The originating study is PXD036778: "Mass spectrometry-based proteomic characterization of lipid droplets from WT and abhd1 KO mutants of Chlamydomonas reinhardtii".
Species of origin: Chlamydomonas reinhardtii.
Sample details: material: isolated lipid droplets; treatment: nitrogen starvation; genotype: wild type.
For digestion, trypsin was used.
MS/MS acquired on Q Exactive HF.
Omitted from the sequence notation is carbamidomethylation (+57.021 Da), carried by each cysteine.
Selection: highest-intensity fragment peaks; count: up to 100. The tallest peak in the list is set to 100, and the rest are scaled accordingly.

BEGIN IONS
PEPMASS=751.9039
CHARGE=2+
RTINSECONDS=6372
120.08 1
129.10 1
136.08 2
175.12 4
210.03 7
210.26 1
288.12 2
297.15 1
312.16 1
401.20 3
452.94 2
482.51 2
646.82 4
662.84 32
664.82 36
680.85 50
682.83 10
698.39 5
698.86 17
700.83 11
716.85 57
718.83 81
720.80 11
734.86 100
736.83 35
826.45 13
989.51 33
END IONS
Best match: LSEALYQTFFKR [very likely, 90%]
Modifications: none; Molecular formula: C71H107N17O19; Theoretical neutral mass: 1501.7929 Da; Intensity explained: 12%; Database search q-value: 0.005; Residues whose order the peaks leave open: L1-A4, T8-K11
Fragment annotation: 120.08 = imm F | 136.08 = imm Y | 175.12 = y1 | 312.16 = b3-H2O | 401.20 = b4 | 698.39 = y5 | 826.45 = y6 | 989.51 = y7